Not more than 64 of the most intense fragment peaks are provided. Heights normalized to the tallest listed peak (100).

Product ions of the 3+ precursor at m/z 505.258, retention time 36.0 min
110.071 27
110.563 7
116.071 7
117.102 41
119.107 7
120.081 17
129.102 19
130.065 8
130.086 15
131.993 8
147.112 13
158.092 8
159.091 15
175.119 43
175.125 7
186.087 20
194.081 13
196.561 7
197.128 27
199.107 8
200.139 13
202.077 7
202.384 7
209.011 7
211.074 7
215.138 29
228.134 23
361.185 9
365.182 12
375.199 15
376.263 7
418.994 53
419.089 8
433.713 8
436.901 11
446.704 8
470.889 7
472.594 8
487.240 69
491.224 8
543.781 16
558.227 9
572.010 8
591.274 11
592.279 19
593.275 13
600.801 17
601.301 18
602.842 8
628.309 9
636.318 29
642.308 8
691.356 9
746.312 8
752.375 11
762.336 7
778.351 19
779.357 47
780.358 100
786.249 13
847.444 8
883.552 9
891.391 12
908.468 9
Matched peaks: y1+ = 175.119 | y8++ = 487.240 | y9++ = 543.781 | y10++ = 600.801 | y11++ = 636.318 | y1-NH3+ = 158.092 | y5-H2O+ = 628.309 | y6-H2O++ = 365.182 | a2+ = 215.138 | y10++ isotope = 601.301
Possible sequences:
1. ELANLPETEGERR - 90%
Mods: none
Chemical formula: C62H104N20O24
Calculated monoisotopic mass: 1512.7532 Da
Intensity explained: 24%
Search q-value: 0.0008
Precursor neutral mass: 1512.752 Da

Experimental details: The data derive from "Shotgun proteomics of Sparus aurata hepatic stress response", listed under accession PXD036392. Organism(s): Sparus aurata. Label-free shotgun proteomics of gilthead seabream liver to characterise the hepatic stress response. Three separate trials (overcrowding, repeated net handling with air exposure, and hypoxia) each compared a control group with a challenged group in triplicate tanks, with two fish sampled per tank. Conditions of this sample: material: liver; trial: overcrowding; time: 54 days. Proteins were proteolysed with trypsin. Instrument used: Q Exactive.